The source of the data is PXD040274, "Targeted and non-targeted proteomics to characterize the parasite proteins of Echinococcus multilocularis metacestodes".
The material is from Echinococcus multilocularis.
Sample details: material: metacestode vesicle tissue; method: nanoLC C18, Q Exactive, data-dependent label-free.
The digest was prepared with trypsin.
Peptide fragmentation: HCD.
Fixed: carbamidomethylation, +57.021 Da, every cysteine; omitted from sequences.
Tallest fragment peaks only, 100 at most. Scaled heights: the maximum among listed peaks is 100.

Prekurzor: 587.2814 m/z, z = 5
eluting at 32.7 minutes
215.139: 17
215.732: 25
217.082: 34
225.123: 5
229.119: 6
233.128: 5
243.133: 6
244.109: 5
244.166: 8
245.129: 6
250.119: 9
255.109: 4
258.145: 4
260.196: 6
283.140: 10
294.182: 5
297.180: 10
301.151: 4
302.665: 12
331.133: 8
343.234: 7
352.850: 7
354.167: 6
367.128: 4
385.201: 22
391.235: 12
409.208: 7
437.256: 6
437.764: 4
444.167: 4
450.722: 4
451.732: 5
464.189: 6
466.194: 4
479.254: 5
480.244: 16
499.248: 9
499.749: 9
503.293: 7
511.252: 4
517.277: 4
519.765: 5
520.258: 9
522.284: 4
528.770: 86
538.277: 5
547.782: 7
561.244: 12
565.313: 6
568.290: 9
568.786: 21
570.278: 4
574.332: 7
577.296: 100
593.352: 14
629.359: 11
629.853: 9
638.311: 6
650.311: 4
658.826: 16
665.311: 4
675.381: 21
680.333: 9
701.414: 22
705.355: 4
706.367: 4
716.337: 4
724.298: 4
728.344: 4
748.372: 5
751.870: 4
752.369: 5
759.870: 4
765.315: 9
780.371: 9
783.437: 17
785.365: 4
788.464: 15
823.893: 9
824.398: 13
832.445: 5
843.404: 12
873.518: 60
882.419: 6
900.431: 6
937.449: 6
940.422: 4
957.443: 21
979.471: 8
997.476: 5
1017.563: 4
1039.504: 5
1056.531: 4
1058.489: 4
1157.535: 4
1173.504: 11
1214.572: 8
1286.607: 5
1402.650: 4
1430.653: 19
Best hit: SENYDRPPVDLSGWYPPGHGDVYRR (prob. 99%)
Mass error: +0.6 ppm
Share of listed intensity explained: 49%
Cleavages seen: 13 of 24
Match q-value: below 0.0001
Neutral mass: 2931.371 Da
Residues whose order the peaks leave open: S1-E2, N3-R6, P7-V9, H19-D21, V22-R25
Annotated peaks:
y10 2+: 577.30
y9 2+: 528.77
b2: 217.08
y10 3+: 385.20
y10-NH3 2+: 568.79
b13: 1430.65
y8 2+: 480.24
y11 2+: 658.83
y4: 593.35
y14 2+ M+1: 824.40
internal-PPGHGD: 561.24
b10: 1173.50
y4 2+: 297.18
y14 2+: 823.89
y9-NH3 2+: 520.26
b6: 765.32
y13 2+: 780.37
y10-H2O 2+: 568.29
internal-PPVD: 409.21
y9 3+: 352.85
internal-PGHGD: 464.19
internal-DL: 229.12
y6-NH3: 748.37
y9-H2O 2+: 519.77
y7 2+: 451.73
internal-GW: 244.11
y9-NH3: 1039.50
y12 2+ M+1: 752.37
b11: 1286.61
internal-PPV: 294.18
b9: 1058.49
y12 2+: 751.87
y11-NH3 2+: 650.31
y9: 1056.53
a13: 1402.65
internal-LSG: 258.15